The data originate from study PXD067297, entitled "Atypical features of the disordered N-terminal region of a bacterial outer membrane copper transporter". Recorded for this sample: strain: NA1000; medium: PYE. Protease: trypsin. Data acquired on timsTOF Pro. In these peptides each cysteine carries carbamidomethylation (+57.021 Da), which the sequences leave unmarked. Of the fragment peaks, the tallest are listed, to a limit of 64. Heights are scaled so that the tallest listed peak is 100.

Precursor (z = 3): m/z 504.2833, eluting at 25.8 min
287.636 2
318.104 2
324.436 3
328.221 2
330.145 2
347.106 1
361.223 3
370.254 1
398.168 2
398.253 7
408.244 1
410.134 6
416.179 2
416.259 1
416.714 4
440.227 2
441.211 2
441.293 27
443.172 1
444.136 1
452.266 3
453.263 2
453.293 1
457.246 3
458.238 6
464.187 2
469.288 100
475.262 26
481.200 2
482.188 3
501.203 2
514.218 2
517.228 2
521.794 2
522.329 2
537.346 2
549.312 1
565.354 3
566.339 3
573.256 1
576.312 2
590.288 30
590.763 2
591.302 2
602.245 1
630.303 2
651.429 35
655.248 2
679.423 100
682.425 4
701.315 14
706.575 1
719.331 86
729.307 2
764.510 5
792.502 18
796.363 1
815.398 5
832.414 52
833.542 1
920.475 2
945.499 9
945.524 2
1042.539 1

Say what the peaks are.
y3+ 361.22 | y4+ 475.26 | y5+ 590.29 | y6+ 719.33 | y7+ 832.41 | y7++ 416.71 | y8+ 945.50 | y9+ 1042.54 | b4+ 398.25 | b5+ 469.29 | b6+ 566.34 | b7+ 679.42 | b8+ 792.50 | y4-H2O+ 457.25 | y4-NH3+ 458.24 | y5-NH3+ 573.26 | y6-H2O+ 701.32 | y7-NH3+ 815.40 | b5-NH3+ 452.27 | b6-NH3+ 549.31 | a4+ 370.25 | a5+ 441.29 | a7+ 651.43 | a8+ 764.51 | int DNSV 416.18

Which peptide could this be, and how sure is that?
RLGAAPLIEDNSVR
Conf.: 0.99
Alternatives: n/a

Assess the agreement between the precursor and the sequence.
+1.1 ppm, based on a calculated m/z of 504.2827.